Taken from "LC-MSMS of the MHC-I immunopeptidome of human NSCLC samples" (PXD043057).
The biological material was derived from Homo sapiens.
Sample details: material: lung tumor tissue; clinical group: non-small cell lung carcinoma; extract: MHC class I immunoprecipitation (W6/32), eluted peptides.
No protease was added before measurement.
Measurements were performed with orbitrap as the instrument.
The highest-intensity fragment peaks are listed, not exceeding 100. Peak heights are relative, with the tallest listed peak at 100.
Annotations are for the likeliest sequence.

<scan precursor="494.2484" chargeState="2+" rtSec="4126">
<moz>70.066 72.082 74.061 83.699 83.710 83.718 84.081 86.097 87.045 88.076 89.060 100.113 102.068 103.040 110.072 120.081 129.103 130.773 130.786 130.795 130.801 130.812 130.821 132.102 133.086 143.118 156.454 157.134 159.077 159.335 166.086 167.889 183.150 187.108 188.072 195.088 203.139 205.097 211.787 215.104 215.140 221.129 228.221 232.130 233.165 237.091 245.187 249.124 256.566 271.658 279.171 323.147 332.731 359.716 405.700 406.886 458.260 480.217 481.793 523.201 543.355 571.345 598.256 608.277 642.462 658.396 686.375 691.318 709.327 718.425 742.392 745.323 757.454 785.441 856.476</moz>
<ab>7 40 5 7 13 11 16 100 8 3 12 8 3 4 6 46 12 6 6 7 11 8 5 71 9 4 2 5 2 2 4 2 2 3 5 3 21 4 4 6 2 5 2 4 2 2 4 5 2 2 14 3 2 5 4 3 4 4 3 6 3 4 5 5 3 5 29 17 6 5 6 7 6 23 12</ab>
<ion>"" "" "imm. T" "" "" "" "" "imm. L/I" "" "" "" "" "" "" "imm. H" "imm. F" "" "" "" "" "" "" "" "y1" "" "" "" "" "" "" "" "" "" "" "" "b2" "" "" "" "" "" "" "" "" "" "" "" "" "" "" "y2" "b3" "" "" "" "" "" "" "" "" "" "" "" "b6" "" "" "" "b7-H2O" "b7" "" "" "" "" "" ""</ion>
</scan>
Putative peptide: GHQDGITFI (fairly high)
Formula: C44H66N12O14
Theoretical neutral mass: 986.4821 Da
Share of listed intensity explained: 39%
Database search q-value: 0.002
Taxon: Homo sapiens
Neutral mass: 986.482 Da
Residues whose order the peaks leave open: G1-H2, D4-I6